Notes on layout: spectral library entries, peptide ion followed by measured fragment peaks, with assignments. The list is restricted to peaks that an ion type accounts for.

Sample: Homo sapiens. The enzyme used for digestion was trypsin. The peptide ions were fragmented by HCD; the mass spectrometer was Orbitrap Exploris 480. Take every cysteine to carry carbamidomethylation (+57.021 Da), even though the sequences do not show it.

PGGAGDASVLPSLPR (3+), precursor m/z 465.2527
175.120;7 [y1]
212.103;7 [b3]
255.146;12 [y2-NH3]
272.173;6 [y2]
283.141;4 [b4]
285.175;28 [y5++]
340.163;3 [b5]
385.259;3 [y3]
437.179;8 [b6-H2O]
455.189;15 [b6]
472.290;16 [y4]
526.225;6 [b7]
551.332;3 [y5-H2O]
552.321;3 [y5-NH3]
569.342;100 [y5]
595.247;19 [b8-H2O]
613.256;13 [b8]
682.427;15 [y6]
694.315;15 [b9-H2O]
712.326;8 [b9]
781.489;3 [y7]
Certainty: firm

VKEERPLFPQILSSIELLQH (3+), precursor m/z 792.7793
211.144;16 [b2-NH3]
226.119;57 [int. PQ]
228.171;18 [b2]
242.151;18 [int. QI]
261.160;16 [int. LF]
267.108;28 [y2-NH3]
284.133;24 [y2]
339.203;28 [b3-H2O]
397.221;24 [y3]
500.289;21 [b8++]
510.308;20 [y4]
548.813;25 [b9++]
612.842;100 [b10++]
639.350;22 [y5]
669.384;72 [b11++]
689.396;19 [y12++]
725.926;28 [b12++]
752.438;18 [y6]
839.465;41 [y7]
852.499;18 [b7]
926.496;89 [y8]
999.564;98 [b8]
1039.579;64 [y9]
1075.094;26 [y18++]
1152.667;26 [y10]
1224.680;44 [b10]
1337.771;17 [b11]
Certainty: firm